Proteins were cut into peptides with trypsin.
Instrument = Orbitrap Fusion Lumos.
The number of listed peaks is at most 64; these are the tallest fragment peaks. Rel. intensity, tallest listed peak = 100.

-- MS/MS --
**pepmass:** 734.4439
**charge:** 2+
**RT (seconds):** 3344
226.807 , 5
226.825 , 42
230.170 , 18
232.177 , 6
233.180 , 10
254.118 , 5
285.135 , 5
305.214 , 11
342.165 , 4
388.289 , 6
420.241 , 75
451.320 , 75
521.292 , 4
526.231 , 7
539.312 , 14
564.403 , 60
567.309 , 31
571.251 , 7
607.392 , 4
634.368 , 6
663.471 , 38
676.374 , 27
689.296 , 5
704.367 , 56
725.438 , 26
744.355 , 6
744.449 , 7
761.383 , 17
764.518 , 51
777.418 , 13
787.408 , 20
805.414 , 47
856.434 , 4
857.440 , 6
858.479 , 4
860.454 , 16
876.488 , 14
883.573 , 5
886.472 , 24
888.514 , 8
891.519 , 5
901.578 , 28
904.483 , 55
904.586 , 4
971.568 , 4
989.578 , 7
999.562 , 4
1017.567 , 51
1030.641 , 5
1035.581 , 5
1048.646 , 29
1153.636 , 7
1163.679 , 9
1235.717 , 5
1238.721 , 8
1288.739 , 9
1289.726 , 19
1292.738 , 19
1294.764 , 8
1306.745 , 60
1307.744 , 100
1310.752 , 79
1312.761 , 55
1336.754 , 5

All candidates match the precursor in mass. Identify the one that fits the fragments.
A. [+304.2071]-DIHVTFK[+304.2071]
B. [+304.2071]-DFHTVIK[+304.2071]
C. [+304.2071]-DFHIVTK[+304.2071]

B = [+304.2071]-DFHTVIK[+304.2071].

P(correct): 0.99
Matched peaks:
285.135 int. FH
305.214 whole tag
420.241 b1
451.320 y1
539.312 a2
564.403 y2
567.309 b2
663.471 y3
676.374 a3
704.367 b3
725.438 precursor-H2O^2
764.518 y4
777.418 a4
787.408 b4-H2O
805.414 b4
876.488 a5
883.573 y5-H2O
886.472 b5-H2O
901.578 y5
904.483 b5
989.578 a6
999.562 b6-H2O
1017.567 b6
1030.641 y6-H2O
1048.646 y6